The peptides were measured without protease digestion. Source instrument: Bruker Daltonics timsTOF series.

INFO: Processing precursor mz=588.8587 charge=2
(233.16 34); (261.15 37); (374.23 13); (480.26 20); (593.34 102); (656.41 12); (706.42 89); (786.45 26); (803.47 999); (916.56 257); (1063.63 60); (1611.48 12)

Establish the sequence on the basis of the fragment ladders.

Since the precursor at m/z 588.8587 has charge 2+, its neutral mass is 1175.703 Da.

The y series goes from the C-terminus, and its starting value is water plus a proton (19.018):
y? 480.26: +461.24 = an unassigned stretch
y? 593.34: +113.08 = L/I
y? 706.42: +113.08 = L/I
y? 803.47: +97.05 = P
y? 916.56: +113.09 = L/I
y? 1063.63: +147.07 = F
Step from the last y ion to MH+: 113.08 = L/I

b ladder (N-terminus first), start = proton (1.007):
b2 261.15: +260.14 = possibly F + L/I (order not shown)
b3 374.23: +113.08 = L/I

The steps fix LFLPLL[gap 461.24], where a mass stands for residues that they leave open. Read L as L or I.

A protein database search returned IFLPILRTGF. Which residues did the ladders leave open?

The gap of 461.24 is RTGF, calculated 461.239.
Total: 1175.707 Da calculated, 1175.703 Da from the precursor.

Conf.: very high
Marked peaks:
a2 233.16
b2 261.15
b3 374.23
y4 480.26
y5 593.34
y6 706.42
y7-NH3 786.45
y7 803.47
y8 916.56
y9 1063.63